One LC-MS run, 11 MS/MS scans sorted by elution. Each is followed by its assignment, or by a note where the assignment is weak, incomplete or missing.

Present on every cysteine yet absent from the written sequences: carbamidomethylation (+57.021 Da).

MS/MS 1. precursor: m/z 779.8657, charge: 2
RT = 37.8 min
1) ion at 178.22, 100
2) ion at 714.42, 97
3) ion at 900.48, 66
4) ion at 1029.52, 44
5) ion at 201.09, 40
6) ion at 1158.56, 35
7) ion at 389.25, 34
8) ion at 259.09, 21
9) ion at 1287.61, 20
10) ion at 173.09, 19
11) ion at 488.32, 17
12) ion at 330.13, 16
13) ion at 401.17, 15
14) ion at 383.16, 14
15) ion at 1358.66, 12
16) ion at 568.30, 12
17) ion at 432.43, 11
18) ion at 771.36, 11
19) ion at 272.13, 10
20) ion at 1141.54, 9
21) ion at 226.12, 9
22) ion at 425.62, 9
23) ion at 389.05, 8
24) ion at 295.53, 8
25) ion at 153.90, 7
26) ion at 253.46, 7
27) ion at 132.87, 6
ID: EAAEEEGEPEVK(+114.04)K 0.95
PTMs: a diglycine remnant of ubiquitin on K12
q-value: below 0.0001
Explained peaks:
y5 714.42
y7 900.48
y8 1029.52
b2 201.09
y9 1158.56
y2 389.25
int(EE) 259.09
y10 1287.61
a2 173.09
y3 488.32
int(AEE) 330.13
b4-H2O 383.16
y11 1358.66
p-NH3^2 771.36
b3 272.13
y9-NH3 1141.54

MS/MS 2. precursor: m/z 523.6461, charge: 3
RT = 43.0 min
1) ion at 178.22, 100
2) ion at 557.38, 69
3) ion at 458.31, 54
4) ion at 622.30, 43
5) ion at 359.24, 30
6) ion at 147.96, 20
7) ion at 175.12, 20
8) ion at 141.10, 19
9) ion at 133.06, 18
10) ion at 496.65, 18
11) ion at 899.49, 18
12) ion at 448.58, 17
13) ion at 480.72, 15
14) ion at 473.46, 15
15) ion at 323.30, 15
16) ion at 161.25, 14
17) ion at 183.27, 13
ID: K(+114.04)QKASQNLVVLAR 0.70; alternatively KQK(+114.04)ASQNLVVLAR 0.20
Positional isomers that this scan does not fully resolve.
Explained peaks (first sequence):
y5 557.38
y4 458.31
y3 359.24
y1 175.12

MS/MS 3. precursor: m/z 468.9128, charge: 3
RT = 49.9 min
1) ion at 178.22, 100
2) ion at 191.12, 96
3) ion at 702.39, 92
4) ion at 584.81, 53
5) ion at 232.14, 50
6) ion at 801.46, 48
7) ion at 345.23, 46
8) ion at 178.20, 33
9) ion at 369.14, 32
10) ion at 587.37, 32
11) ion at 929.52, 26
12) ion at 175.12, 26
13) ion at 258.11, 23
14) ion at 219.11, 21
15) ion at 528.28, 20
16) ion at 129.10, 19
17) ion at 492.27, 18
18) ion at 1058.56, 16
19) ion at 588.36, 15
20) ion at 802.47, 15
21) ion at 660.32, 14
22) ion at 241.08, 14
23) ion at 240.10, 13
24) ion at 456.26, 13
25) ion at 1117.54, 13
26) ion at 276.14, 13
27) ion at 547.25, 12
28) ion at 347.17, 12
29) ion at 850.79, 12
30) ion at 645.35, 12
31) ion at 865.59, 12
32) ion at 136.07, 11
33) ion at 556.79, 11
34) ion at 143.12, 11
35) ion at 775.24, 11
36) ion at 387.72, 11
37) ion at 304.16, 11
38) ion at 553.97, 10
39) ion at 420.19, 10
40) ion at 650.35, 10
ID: AFQEQVDK(+114.04)LGR 0.99
PTMs: a diglycine remnant of ubiquitin on K8
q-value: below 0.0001
Explained peaks:
a2 191.12
y5 702.39
y9-H2O^2 584.81
y2 232.14
y6 801.46
y3 345.23
y4 587.37
y7 929.52
y1 175.12
int(QE) 258.11
b2 219.11
int(DK(+114.04)LG) 528.28
y8 1058.56
int(QE-H2O) 240.10
y7-H2O^2 456.26
int(FQ) 276.14
b3 347.17

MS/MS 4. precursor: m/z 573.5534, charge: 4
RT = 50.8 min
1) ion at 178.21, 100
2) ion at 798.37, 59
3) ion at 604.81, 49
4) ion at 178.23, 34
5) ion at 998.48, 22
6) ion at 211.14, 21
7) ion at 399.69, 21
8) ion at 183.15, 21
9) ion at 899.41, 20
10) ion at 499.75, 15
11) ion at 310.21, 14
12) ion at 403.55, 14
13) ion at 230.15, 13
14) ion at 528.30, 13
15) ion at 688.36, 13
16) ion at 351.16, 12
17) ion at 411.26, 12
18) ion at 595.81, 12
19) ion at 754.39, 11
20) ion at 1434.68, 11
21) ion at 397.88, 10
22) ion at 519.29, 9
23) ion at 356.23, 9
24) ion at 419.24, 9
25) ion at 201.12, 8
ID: TKGPDAASK(+114.04)LPLVTPHTQCR 0.75; alternatively TK(+114.04)GPDAASKLPLVTPHTQCR 0.15
Positional isomers that this scan does not fully resolve.
Explained peaks (first sequence):
y6 798.37
y10^2 604.81
y8 998.48
int(LP) 211.14
y6^2 399.69
int(LP-CO) 183.15
y7 899.41
y8^2 499.75
int(PLV) 310.21
y10^3 403.55
b2 230.15
y5^2 351.16
int(PLVT) 411.26
y10-H2O^2 595.81
int(K(+114.04)L) 356.23
int(VT) 201.12

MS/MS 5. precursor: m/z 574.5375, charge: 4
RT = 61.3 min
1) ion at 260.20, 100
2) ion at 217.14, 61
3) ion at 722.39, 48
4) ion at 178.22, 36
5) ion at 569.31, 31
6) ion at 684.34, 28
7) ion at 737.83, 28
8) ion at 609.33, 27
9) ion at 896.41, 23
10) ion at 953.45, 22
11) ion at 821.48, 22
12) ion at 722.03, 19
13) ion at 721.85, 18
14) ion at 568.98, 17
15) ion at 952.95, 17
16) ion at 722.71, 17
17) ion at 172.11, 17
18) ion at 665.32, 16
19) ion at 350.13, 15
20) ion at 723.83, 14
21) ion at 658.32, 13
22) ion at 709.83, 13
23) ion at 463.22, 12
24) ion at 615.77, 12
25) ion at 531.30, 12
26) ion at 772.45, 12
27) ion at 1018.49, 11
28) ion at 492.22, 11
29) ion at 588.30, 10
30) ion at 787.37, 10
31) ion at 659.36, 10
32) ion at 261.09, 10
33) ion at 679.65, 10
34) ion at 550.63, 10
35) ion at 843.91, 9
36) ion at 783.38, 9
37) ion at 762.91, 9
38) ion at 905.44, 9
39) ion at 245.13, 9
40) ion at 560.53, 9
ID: MLK(+114.04)DKFNECGHVLYADIK 0.65; alternatively MLKDK(+114.04)FNECGHVLYADIK 0.30
Positional isomers that this scan does not fully resolve.
Explained peaks (first sequence):
y2 260.20
a2 217.14
y16^3 684.34
b11^2 737.83
y5 609.33
y15-NH3^2 896.41
y7 821.48
y17^3 722.03
int(YAD) 350.13
y12^2 709.83
int(LYAD) 463.22
b16^2 1018.49
b11^3 492.22
y10^2 588.30
b12^2 787.37
b13^2 843.91
y13^2 783.38
b2 245.13

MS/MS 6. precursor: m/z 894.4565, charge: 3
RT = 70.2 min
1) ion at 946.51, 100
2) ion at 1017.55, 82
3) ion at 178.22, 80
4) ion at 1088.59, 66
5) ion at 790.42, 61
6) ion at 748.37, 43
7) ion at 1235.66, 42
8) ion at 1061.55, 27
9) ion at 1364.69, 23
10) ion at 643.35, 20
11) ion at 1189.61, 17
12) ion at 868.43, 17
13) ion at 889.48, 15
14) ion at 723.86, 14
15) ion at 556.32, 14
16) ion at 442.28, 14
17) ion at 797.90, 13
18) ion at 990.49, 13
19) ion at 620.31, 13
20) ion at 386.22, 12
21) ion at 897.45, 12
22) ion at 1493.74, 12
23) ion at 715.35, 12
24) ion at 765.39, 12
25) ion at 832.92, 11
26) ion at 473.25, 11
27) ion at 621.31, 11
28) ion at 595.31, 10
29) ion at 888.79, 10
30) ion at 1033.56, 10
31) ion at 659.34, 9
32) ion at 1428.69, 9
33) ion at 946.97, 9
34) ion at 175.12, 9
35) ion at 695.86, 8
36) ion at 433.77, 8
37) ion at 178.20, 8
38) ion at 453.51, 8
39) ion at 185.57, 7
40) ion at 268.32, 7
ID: RTGASFQK(+114.04)AQQEFAAGVFSNPAVR 0.99
PTMs: a diglycine remnant of ubiquitin on K8
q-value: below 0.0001
Explained peaks:
y9 946.51
y10 1017.55
y11 1088.59
y7 790.42
b7 748.37
y12 1235.66
b9 1061.55
y13 1364.69
y6 643.35
b10 1189.61
b15^2 868.43
y8 889.48
b12^2 723.86
y5 556.32
y4 442.28
b6 620.31
b4 386.22
b12-NH3^2 715.35
b14^2 832.92
b5 473.25
b10^2 595.31
p-NH3^3 888.79
a9 1033.56
b11^2 659.34
b12-H2O 1428.69
y1 175.12

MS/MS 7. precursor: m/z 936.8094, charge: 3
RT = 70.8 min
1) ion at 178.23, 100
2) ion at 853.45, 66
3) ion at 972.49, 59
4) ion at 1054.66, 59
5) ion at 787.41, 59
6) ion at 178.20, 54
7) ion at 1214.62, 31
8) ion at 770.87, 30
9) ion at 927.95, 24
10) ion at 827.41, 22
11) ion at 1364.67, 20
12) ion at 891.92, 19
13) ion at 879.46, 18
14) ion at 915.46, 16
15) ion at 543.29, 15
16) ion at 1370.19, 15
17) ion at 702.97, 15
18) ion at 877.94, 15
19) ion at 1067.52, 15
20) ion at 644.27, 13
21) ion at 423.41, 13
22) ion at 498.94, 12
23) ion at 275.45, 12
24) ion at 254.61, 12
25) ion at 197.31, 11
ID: RTEGVGPGVPGEVEMVK(+114.04)GQPFDVGPR 0.90
PTMs: a diglycine remnant of ubiquitin on K17
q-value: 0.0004
Explained peaks:
b9 853.45
y9 972.49
y7 787.41
y10 1214.62
b14 1364.67
y8 915.46
b5 543.29

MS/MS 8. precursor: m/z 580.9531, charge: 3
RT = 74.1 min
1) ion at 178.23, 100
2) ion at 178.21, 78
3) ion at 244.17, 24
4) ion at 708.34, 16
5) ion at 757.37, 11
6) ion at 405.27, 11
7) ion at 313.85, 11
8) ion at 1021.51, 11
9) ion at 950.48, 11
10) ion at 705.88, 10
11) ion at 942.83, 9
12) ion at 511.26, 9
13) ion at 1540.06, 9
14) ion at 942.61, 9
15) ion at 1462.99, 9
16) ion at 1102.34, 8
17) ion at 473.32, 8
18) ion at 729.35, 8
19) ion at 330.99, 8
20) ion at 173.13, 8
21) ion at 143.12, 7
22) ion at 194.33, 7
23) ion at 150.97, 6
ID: LGCFEIAK(+114.04)MEGFPK 0.90
PTMs: a diglycine remnant of ubiquitin on K8
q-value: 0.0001
Explained peaks:
y2 244.17
y6 708.34
y8 1021.51
y7 950.48
y8^2 511.26
a2 143.12

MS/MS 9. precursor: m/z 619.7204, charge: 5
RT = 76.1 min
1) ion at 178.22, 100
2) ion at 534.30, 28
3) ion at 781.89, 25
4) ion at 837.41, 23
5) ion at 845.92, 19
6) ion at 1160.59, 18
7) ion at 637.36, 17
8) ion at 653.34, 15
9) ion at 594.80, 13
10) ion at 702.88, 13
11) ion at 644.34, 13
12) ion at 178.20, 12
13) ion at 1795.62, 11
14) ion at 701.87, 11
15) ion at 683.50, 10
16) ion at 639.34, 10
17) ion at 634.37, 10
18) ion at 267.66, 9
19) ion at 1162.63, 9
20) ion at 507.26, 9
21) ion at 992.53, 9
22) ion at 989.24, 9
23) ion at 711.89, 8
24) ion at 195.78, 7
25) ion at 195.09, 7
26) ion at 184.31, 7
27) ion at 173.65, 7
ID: EVVK(+114.04)HPSVESVVQCEIDEDVIQVSKK 0.60
Explained peaks:
y13^2 781.89
y14-NH3^2 837.41
y14^2 845.92
y11^2 637.36
b11^2 653.34
b10-H2O^2 594.80
b12^2 702.88
b11-H2O^2 644.34
y12^2 701.87

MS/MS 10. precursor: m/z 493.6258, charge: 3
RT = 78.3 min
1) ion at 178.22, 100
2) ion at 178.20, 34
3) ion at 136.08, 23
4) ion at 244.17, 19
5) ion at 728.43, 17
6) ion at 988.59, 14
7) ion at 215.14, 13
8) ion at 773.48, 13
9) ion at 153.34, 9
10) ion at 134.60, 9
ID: YITLFIEK(+114.04)LPK 0.90
PTMs: a diglycine remnant of ubiquitin on K8
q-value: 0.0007
Explained peaks:
imm Y 136.08
y2 244.17
y5 728.43
y7 988.59

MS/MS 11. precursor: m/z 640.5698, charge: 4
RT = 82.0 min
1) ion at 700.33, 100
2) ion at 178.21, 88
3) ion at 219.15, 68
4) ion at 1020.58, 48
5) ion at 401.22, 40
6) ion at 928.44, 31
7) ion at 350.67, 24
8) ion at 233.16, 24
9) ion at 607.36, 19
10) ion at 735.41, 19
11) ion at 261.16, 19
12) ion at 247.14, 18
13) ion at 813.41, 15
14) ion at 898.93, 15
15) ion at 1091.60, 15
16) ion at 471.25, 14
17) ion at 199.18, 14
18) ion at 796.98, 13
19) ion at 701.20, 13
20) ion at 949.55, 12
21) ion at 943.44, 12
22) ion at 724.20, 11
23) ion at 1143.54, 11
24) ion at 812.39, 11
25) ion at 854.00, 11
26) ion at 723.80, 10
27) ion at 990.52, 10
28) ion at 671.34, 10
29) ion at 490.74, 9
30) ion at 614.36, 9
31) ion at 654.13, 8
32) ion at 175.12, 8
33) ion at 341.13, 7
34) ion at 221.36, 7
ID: FVSTPFHEIMSLK(+114.04)DLPSDPER 0.90
PTMs: a diglycine remnant of ubiquitin on K13
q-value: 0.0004
Explained peaks:
y6 700.33
a2 219.15
y3 401.22
y8 928.44
y6^2 350.67
b2 247.14
y7 813.41
int(LK(+114.04)D) 471.25
y1 175.12

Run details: Sample from Homo sapiens. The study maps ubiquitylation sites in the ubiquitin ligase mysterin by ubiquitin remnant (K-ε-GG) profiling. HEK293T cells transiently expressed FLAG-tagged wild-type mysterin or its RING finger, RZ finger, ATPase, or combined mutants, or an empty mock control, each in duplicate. Experimental condition: strain: HEK293T; material: cells; genotype: mysterin RZ finger mutant (H4509A) overexpression; extract: K-ε-GG ubiquitin remnant peptide enrichment. Enzyme used for proteolysis: trypsin. Fragmentation: HCD; instrument: Orbitrap Fusion Lumos.